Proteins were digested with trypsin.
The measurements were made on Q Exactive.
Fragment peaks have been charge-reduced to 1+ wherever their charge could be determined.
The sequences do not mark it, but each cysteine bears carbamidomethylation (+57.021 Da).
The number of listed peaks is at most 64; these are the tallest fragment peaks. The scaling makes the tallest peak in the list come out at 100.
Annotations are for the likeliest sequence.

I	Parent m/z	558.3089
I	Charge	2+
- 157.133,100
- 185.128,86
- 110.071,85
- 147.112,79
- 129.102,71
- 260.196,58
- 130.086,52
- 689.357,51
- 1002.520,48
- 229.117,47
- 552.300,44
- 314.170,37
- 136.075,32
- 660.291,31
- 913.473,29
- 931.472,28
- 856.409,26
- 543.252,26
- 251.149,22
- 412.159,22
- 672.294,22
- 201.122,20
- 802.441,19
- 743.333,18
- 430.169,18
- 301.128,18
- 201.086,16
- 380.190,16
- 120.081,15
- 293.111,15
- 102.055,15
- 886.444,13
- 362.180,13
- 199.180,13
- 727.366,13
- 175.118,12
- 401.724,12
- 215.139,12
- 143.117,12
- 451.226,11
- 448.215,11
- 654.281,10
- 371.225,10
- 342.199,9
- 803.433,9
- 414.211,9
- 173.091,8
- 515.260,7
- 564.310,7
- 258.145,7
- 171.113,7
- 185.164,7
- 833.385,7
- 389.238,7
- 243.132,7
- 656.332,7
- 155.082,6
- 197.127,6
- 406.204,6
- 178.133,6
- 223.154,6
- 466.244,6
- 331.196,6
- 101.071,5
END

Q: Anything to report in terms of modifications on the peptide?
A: Nope.

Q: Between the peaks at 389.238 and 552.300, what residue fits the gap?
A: Difference 163.062, in line with tyrosine (Y) (residue mass 163.063).

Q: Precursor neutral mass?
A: Evaluating 2 × (m/z − 1.00728) gives 1114.603 Da.

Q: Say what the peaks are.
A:
147.112: y_1
260.196: y_2
389.238: y_3
552.300: y_4
689.357: y_5
802.441: y_6
401.724: y_6++
466.244: y_7++
1002.520: y_8
185.128: b_2
314.170: b_3
564.310: b_5
727.366: b_6
856.409: b_7
129.102: y_1-H2O
130.086: y_1-NH3
371.225: y_3-H2O
913.473: y_7-H2O
157.133: a_2
173.091: int AE-CO
201.086: int AE
215.139: int EL-CO
223.154: int LH-CO
243.132: int EL
251.149: int LH
293.111: int YE
301.128: int HY
362.180: int ELH-H2O
380.190: int ELH
412.159: int HYE-H2O
414.211: int LHY
430.169: int HYE
451.226: int AELH
543.252: int ELHY
102.055: E immonium
110.071: H immonium
136.075: Y immonium

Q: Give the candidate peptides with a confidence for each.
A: LAELHYEIK, probability 0.99

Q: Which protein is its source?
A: FG-nucleoporin (DASC09_001520, A0AAV5QDR8, Saccharomycopsis crataegensis), residues 622 to 630.

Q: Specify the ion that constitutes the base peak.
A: You are looking at a_2 at m/z 157.133, which corresponds to the first 2 residues (LA), charge 1+, minus CO.